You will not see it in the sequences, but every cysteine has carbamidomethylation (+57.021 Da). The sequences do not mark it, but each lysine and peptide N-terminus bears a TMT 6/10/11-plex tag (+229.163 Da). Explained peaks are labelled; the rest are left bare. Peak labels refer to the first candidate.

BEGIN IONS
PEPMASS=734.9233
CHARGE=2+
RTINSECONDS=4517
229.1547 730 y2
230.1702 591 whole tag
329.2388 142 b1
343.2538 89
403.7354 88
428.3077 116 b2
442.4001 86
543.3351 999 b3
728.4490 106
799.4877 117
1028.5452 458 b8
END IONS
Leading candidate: VVDPTTGEIVPL
Confidence: very likely, 90%
Modifications: only the fixed ones | Molecular formula: C64[13C]4H114N13[15N]O21 | Error: -4.6 ppm | Bonds covered: 5 of 11 | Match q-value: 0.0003 | Protein match: Medium-chain acyl-CoA ligase ACSF2, mitochondrial (acsf2, Q0P4F7) | Neutral mass: 1467.832 Da | Termini: one end was not made by the enzyme

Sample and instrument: Biological source: Danio rerio. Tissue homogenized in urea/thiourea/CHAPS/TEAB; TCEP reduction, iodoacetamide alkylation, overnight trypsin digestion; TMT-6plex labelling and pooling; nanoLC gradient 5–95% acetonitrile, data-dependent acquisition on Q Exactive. Recorded for this sample: material: liver; time: 21 days exposure. Enzyme used for proteolysis: trypsin. Note that the instrument was Q Exactive.